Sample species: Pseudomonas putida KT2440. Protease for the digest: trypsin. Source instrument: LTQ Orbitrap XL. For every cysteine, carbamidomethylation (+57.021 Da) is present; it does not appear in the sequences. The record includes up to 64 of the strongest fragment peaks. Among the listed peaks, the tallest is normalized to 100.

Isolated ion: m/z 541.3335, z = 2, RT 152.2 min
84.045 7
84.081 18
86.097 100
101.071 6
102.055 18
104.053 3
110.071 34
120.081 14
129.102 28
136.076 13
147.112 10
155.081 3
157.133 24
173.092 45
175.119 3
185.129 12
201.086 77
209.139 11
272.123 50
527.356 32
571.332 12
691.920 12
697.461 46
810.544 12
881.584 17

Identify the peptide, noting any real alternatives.
AEALGLPVLAK (high)

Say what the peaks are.
147.11 is y1; 527.36 is y5; 697.46 is y7; 810.54 is y8; 881.58 is y9; 201.09 is b2; 272.12 is b3; 129.10 is y1-H2O; 173.09 is a2; 157.13 is int. AL-CO; 185.13 is int. AL; 84.05 is Imm-E-H2O; 84.08 is Imm-K-NH3; 86.10 is Imm-L/I; 102.06 is Imm-E

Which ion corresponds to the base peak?
The signal at m/z 86.097 corresponds to Imm-L/I, namely the immonium ion of leucine or isoleucine.

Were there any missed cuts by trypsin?
No.